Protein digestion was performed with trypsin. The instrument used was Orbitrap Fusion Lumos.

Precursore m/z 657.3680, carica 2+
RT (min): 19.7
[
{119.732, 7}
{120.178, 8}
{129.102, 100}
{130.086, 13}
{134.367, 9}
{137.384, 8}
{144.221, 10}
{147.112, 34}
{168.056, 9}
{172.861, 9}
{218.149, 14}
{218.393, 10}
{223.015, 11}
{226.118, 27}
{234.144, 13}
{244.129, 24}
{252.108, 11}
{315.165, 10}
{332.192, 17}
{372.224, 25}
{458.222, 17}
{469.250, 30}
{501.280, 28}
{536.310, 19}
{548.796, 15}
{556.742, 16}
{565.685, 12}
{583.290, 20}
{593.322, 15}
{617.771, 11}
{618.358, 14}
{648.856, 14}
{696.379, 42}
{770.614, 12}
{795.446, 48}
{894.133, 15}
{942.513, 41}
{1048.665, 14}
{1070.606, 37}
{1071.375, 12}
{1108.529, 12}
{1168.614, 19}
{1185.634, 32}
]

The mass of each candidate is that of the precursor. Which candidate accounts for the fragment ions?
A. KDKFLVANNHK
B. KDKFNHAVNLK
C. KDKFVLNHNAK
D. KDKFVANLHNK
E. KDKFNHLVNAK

C (KDKFVLNHNAK).

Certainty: confident, 99%
Identified fragments: y1-H2O = 129.102, y1-NH3 = 130.086, y1 = 147.112, y2 = 218.149, b2-H2O = 226.118, b2 = 244.129, internal NH = 252.108, y3-NH3 = 315.165, y3 = 332.192, b3 = 372.224, y4 = 469.250, b4-H2O = 501.280, b9(2+) = 548.796, y5 = 583.290, y10(2+) = 593.322, b5 = 618.358, p-NH3(2+) = 648.856, y6 = 696.379, y7 = 795.446, y8 = 942.513, y9 = 1070.606, y10-NH3 = 1168.614, y10 = 1185.634